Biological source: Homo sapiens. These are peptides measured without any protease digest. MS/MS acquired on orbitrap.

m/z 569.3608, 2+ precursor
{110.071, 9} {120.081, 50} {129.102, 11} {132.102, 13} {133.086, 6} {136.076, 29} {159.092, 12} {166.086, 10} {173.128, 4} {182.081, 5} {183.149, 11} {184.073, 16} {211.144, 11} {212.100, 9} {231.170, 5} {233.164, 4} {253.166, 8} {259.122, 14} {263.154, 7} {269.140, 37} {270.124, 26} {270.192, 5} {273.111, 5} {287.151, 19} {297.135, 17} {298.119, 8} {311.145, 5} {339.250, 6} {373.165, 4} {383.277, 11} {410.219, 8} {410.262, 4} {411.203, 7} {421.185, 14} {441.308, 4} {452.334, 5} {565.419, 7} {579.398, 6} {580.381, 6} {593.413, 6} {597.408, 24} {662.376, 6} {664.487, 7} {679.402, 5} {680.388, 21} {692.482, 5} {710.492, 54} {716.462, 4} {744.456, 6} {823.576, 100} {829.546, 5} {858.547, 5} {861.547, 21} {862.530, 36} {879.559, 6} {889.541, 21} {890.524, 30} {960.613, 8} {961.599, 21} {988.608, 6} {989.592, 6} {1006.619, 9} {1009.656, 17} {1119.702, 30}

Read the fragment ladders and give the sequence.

Taking the precursor at m/z 569.3608 with its charge of 2+, we get a neutral mass of 1136.707 Da.

y ions, from the C-terminus, starting at water plus a proton (19.018):
y1 132.102: +113.084 = L/I
y2 231.170: +99.068 = V
y4 441.308: +210.138 = a gap, perhaps L/I + P
y5 597.408: +156.100 = R
y6 710.492: +113.084 = L/I
y7 823.576: +113.084 = L/I
y8 1009.656: +186.080 = W
Mass difference, last y ion to MH+: 128.06 = Q

Partial sequence: QWLLR<210.138>VL. L = Leu or Ile.

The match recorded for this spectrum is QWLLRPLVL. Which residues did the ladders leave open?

The gap of 210.138 is PL, calculated 210.137.
Total: 1136.707 Da calculated, 1136.707 Da from the precursor.

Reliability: 99%
Peaks accounted for:
132.10: y1
159.09: Imm-W
183.15: int. PL-CO
211.14: int. PL
231.17: y2
270.19: int. LR
287.15: a2
297.14: b2-H2O
298.12: b2-NH3
383.28: int. LLR
410.22: b3-H2O
411.20: b3-NH3
441.31: y4
580.38: y5-NH3
597.41: y5
679.40: b5-H2O
680.39: b5-NH3
710.49: y6
823.58: y7
889.54: b7-H2O
890.52: b7-NH3
988.61: b8-H2O
989.59: b8-NH3
1006.62: b8
1009.66: y8